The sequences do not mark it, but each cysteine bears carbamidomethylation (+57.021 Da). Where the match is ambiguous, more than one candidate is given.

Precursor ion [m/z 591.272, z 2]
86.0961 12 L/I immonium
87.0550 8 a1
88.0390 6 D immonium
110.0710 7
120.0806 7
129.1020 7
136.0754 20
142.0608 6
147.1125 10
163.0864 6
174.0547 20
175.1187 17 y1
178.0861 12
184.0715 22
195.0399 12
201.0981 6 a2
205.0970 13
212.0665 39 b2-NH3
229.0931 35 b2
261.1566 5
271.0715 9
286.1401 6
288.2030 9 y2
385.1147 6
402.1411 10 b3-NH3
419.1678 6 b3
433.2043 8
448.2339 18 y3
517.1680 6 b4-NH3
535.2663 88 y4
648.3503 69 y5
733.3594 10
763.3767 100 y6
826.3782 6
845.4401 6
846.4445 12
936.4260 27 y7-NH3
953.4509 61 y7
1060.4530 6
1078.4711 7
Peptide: NNW[+3.9949]DLSCLR
Posterior probability: 90%
Theoretical neutral mass: 1180.5295 Da; Bond coverage: 7 of 8; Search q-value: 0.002

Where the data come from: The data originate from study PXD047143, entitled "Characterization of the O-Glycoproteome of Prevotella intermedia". The biological source of the sample is Prevotella intermedia ATCC 25611 = DSM 20706. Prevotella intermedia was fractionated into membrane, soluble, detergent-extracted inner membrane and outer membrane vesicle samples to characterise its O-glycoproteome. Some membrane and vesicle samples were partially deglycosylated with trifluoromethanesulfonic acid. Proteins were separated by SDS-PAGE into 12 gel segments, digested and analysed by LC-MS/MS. Conditions of this sample: strain: ATCC 25611. Digestion protease: trypsin. Spectrometer: Orbitrap Fusion Lumos.